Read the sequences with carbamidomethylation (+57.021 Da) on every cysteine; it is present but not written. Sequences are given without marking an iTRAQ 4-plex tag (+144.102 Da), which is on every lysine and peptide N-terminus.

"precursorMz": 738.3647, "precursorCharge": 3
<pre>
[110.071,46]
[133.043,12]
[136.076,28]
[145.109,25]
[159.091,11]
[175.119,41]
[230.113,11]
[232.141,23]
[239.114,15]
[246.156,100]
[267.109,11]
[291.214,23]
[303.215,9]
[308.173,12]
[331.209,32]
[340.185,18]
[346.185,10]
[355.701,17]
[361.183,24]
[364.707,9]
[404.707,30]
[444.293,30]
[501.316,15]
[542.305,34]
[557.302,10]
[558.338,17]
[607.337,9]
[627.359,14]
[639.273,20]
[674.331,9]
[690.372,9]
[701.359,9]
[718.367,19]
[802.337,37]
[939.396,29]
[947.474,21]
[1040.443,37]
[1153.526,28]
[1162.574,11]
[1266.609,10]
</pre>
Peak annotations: 175.12 y1 | 246.16 y2 | 361.18 y3 | 639.27 y5 | 802.34 y6 | 939.40 y7 | 1040.44 y8 | 1153.53 y9 | 1266.61 y10 | 232.14 b1 | 331.21 b2 | 444.29 b3 | 501.32 b4 | 558.34 b5 | 718.37 b6 | 947.47 b8 | 303.22 a2 | 690.37 a6 | 230.11 TQ internal | 239.11 TH internal | 110.07 immonium H | 133.04 immonium C(cam) | 136.08 immonium Y | 145.11 cleaved tag
Candidate: SVIGGCTQLLTHYYDDAR, secure
PTMs: only the fixed ones; Chemical formula: C93[13C]3H149N26[15N]O31S; Share of listed intensity explained: 73%; Cleavages seen: 15 of 17; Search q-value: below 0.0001; Protein: Long-chain-fatty-acid--CoA ligase 6 (Acsl6, Q91WC3); Protein positions: 73-90; Observed mass: 2212.072 Da

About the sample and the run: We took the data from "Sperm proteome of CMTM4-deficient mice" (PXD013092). Species of origin: Mus musculus. The sample: material: sperm; itraq mix: Cmtm4 knockout and wild type. The enzyme used for digestion was trypsin. Measurements were performed with Q Exactive as the instrument.